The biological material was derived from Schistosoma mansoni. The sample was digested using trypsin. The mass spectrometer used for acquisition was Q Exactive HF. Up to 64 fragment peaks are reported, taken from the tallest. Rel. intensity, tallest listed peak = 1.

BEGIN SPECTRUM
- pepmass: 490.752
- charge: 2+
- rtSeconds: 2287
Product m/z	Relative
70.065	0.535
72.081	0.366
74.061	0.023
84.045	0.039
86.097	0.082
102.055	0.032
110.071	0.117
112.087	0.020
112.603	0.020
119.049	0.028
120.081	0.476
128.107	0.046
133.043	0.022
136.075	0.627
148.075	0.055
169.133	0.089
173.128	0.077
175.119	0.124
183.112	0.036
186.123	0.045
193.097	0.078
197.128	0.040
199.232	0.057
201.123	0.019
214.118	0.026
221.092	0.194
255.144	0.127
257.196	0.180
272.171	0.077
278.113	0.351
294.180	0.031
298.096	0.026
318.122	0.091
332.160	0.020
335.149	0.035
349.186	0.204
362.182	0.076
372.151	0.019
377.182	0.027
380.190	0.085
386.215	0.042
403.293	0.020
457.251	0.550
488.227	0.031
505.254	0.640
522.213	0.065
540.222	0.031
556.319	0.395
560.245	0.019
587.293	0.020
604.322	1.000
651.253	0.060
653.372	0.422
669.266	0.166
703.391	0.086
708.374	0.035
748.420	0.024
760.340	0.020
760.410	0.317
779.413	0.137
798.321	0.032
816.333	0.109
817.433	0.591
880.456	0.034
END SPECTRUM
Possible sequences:
1. YGGVVGLC(cam)R | 99%
Theoretical neutral mass: 979.4909 Da; Matched intensity: 52%; Bonds covered: 7 of 8; Neutral mass: 979.489 Da; Stretches of unproven order: G6-L7
Identified fragments: y5 (604.322) | y4 (505.254) | Y immonium (136.075) | y8 (817.433) | V immonium (72.081) | b3 (278.113) | y7 (760.410) | a4 (349.186) | b2 (221.092) | y1 (175.119) | y2-17 (318.122) | y6 (703.391) | L/I immonium (86.097) | a2 (193.097) | y2 (335.149) | y4-17 (488.227) | b4 (377.182) | int. GGV (214.118) | C(cam) immonium (133.043) | y5-17 (587.293) | R-17 immonium (112.087)
Further peaks fit a co-eluting peptide: ELHC(cam)EFPVANPR (3+, m/z 490.24): y2 (272.171) | b3 (380.190) | y3 (386.215) | y4 (457.251) | b4 (540.222) | y5 (556.319) | y6 (653.372) | b5 (669.266) | b6 (816.333)